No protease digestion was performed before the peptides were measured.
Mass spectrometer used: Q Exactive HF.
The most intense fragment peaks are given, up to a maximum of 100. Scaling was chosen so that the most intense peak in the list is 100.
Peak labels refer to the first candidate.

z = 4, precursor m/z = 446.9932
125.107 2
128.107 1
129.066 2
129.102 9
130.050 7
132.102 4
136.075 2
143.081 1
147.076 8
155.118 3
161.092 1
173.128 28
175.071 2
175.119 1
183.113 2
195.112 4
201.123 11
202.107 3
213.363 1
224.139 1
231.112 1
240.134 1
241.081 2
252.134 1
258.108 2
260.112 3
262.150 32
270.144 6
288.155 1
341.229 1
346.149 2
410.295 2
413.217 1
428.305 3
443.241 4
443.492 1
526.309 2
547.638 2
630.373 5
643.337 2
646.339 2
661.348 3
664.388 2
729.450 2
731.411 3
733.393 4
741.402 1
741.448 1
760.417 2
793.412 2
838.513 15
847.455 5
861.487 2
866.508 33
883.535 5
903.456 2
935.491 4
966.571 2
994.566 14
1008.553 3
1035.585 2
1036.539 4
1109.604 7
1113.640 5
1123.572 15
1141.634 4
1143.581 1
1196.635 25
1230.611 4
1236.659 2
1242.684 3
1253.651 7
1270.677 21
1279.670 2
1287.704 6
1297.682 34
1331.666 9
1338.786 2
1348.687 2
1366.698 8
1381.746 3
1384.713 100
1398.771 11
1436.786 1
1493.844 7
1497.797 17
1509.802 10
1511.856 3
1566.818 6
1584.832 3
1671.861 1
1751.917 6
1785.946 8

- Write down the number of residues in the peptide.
  16 residues long.

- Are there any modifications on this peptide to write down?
  No, none.

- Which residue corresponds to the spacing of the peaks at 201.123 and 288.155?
  A gap of 87.032 fits serine (S), residue mass 87.032.

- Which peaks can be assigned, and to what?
  y12+ (1384.71) | y11+ (1297.68) | y2+ (262.15) | a2+ (173.13) | y10+ (1196.64) | y13+ (1497.80) | b2+ (201.12) | y12-H2O+ (1366.70) | int. SS-CO (147.08) | y9+ (1109.60) | b3-H2O+ (270.14) | y14-H2O+ (1566.82) | y6+ (733.39) | y8+ (1008.55) | y14+ (1584.83) | y7+ (861.49) | int. SS (175.07) | y11-H2O+ (1279.67) | b2-H2O+ (183.11) | y15+ (1671.86) | b3+ (288.16) | y1+ (175.12)

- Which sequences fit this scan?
    LSSLSTSTFKVTRDSR	almost certain